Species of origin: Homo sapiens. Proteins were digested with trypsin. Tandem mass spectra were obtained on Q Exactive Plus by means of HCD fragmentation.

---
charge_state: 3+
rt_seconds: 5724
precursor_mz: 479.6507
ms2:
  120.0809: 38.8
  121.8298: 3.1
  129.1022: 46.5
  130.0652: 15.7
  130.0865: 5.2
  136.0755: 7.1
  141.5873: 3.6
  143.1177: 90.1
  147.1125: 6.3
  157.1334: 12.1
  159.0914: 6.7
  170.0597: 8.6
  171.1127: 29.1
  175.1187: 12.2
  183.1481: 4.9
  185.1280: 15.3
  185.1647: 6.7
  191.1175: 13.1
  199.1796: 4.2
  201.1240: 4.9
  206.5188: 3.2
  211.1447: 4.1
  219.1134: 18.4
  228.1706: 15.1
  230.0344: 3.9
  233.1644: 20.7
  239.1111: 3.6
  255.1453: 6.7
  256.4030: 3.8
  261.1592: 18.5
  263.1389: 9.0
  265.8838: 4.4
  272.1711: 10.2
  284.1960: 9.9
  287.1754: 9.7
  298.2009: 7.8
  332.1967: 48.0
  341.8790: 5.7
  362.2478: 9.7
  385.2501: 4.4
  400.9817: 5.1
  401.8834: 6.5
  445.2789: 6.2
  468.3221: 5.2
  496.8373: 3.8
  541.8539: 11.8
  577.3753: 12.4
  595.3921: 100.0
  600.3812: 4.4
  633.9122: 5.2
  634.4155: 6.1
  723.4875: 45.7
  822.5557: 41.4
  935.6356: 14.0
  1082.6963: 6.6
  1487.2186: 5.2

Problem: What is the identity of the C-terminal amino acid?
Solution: Arginine, written R.

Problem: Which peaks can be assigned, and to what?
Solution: 175.1187: y1 +R, 272.1711: y2 +P, 385.2501: y3 +L, 595.3921: y5 +PL, 298.2009: y5(2+), 723.4875: y6 +K, 362.2478: y6(2+), 822.5557: y7 +V, 935.6356: y8 +L, 468.3221: y8(2+), 1082.6963: y9 +F, 541.8539: y9(2+), 577.3753: y10(2+) +A, 633.9122: y11(2+) +L, 171.1127: b2 +GL, 284.1960: b3 +L, 255.1453: y2-NH3, 143.1177: a2, 157.1334: int. LA-CO, 183.1481: int. PL-CO, 185.1280: int. LA, 191.1175: int. AF-CO, 211.1447: int. PL, 219.1134: int. AF, 228.1706: int. VK, 233.1644: int. FL-CO, 261.1592: int. FL, 332.1967: int. LAF, 445.2789: int. LLAF, 120.0809: imm F, 634.4155: y11(2+) M+1

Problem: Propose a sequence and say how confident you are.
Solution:
1. GLLAFLVKPLLPR | 0.99

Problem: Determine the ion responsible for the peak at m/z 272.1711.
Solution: m/z: 272.1711 | Ion: y2 | Description: the last 2 residues (PR), charge 1+

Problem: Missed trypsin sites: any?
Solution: It has none.

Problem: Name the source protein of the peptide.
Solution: Fatty-acid amide hydrolase 1 (FAAH, O00519), residues 416 to 428.

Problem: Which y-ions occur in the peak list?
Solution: y1, y2, y3, y5, y6, y7, y8, y9, y10 and y11.